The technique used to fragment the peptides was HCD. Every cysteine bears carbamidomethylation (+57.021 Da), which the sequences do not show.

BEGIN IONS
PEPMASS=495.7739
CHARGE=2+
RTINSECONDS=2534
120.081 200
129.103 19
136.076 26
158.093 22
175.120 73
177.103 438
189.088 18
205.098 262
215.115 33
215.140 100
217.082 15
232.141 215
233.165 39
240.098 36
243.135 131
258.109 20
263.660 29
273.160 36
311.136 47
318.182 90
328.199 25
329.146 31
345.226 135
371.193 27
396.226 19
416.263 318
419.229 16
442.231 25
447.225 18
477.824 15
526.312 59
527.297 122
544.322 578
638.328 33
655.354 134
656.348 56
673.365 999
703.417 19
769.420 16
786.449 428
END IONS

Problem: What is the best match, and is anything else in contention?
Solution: GFIEQAIGR
Confidence: 99%

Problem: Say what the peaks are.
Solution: {"F immonium": 120.081, "y1-17": 158.093, "y1": 175.120, "a2": 177.103, "b2": 205.098, "y2-17": 215.115, "IE-28 internal": 215.140, "y2": 232.141, "EQ-18 internal": 240.098, "IE internal": 243.135, "EQ internal": 258.109, "EQA-18 internal": 311.136, "b3": 318.182, "y3-17": 328.199, "EQA internal": 329.146, "y3": 345.226, "IEQ internal": 371.193, "y4": 416.263, "a4": 419.229, "IEQA internal": 442.231, "b4": 447.225, "y5-17": 527.297, "y5": 544.322, "y6-18": 655.354, "y6": 673.365, "y7-17": 769.420, "y7": 786.449}

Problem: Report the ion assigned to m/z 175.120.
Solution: Ion: y1. m/z: 175.120. Corresponds to the last residue (R), charge 1+.

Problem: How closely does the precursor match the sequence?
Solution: The calculated m/z equals 495.7720; accordingly, the error equals +3.9 ppm.

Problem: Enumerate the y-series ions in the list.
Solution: y1, y2, y3, y4, y5, y6 and y7.

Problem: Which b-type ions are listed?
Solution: b2, b3 and b4.